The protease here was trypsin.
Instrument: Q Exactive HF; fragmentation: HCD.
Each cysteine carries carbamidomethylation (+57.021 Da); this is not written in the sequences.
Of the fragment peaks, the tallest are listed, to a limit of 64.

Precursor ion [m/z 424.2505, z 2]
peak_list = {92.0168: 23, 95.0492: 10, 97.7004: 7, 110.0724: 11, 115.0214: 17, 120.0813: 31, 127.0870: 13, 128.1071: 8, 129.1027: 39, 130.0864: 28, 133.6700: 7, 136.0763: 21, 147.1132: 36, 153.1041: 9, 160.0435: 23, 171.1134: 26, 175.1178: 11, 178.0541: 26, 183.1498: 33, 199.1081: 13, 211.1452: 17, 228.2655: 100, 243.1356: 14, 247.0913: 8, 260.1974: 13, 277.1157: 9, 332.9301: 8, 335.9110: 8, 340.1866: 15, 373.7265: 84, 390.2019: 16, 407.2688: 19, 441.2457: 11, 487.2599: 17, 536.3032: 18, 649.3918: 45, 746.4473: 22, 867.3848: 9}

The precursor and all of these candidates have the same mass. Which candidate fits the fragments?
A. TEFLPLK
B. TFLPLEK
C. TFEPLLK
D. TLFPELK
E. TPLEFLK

Select E (TPLEFLK). The b and y ions that match come to 4 for A, 3 for B, 4 for C, 4 for D and 8 for E.

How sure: 99%
Labelled peaks:
Imm-F: 120.0813
y1-H2O+: 129.1027
y1-NH3+: 130.0864
y1+: 147.1132
a2+: 171.1134
PL-CO internal: 183.1498
b2+: 199.1081
PL internal: 211.1452
LE internal: 243.1356
y2+: 260.1974
PLE internal: 340.1866
y6++: 373.7265
LEF internal: 390.2019
y3+: 407.2688
PLEF internal: 487.2599
y4+: 536.3032
y5+: 649.3918
y6+: 746.4473